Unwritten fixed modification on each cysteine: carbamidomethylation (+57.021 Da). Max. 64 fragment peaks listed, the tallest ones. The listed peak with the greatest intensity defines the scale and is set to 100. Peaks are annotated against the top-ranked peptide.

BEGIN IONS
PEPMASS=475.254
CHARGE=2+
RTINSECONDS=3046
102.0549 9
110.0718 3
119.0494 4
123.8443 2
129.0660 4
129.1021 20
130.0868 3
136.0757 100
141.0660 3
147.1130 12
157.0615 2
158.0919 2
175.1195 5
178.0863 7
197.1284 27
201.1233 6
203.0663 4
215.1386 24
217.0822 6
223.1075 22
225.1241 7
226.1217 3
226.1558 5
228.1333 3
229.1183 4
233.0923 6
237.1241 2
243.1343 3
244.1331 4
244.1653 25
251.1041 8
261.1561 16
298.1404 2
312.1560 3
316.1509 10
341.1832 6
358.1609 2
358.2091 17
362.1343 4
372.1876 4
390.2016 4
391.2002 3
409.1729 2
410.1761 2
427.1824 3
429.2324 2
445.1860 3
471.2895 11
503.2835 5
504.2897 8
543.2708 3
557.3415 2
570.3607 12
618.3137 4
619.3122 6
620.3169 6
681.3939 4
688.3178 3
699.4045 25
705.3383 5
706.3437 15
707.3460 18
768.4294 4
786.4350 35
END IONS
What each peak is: y1 147.1130 | y2 244.1653 | y3 358.2091 | y4 471.2895 | y5 570.3607 | y6 699.4045 | y7 786.4350 | b2 251.1041 | b6 706.3437 | y1-H2O 129.1021 | y1-NH3 130.0868 | y2-H2O 226.1558 | y3-NH3 341.1832 | y6-H2O 681.3939 | y7-H2O 768.4294 | b2-H2O 233.0923 | b3-H2O 362.1343 | a2 223.1075 | internal EV-CO 201.1233 | internal SE 217.0822 | internal IN 228.1333 | internal EV 229.1183 | internal SEV-H2O 298.1404 | internal SEV 316.1509 | internal SEVI 429.2324 | immonium E 102.0549 | immonium Y 136.0757
Potential peptides:
1. YSEVINPK | 0.99
Modified residues: none
Chemical formula: C43H68N10O14
Calculated mass: 948.4916 Da
Intensity explained: 64%
Bond coverage: 7 of 7
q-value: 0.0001
Protein: Omega-amidase NIT3 (NIT3, P49954)
Organism: Saccharomyces cerevisiae
Order not shown by the fragments: none
Probable second peptide in the scan: ELSDLENK, charge 2, m/z 474.24; its peaks: b2 243.1343 | y2 261.1561 | y3 390.2016 | y4 503.2835 | y5 618.3137 | y6 705.3383

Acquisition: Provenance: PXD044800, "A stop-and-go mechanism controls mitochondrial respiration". Source organism: Saccharomyces cerevisiae. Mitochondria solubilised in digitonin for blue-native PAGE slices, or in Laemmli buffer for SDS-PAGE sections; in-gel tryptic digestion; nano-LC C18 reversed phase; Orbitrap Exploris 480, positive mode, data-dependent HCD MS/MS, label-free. Experimental condition: material: mitochondria. Proteins were subjected to digestion with trypsin. Measured on Orbitrap Exploris 480.